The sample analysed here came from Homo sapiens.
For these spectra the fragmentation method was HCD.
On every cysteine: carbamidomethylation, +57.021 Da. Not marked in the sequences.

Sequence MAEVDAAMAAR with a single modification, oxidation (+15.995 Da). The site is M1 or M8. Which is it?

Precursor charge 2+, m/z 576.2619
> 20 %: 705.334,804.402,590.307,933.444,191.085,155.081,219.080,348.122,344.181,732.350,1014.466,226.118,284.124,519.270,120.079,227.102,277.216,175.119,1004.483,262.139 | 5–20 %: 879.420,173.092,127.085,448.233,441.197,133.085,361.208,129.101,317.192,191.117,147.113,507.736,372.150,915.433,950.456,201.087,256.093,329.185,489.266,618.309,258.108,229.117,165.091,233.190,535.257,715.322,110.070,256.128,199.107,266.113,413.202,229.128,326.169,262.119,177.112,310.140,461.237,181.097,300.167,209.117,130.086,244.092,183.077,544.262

The fragment evidence, y_6 at 590.307, y_7 at 705.334 and y_8 at 804.402, agrees with M1 but not with M8. Site assignment: M1 (M[Oxidation]AEVDAAMAAR).

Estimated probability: 99%
Peak assignments:
b_2-CH4SO	155.081
int(AE-CO)	173.092
y_1	175.119
int(AE-H2O)	183.077
a_2	191.085
int(AE)	201.087
b_2	219.080
int(EV)	229.117
y_2-NH3	229.128
int(DAA)	258.108
b_3-CH4SO	284.124
y_3-NH3	300.167
y_3	317.192
b_3	348.122
y_4	448.233
y_5	519.270
p-CH4SO^2	544.262
y_6	590.307
y_7	705.334
y_8	804.402
y_9-H2O	915.433
y_9	933.444
y_10	1004.483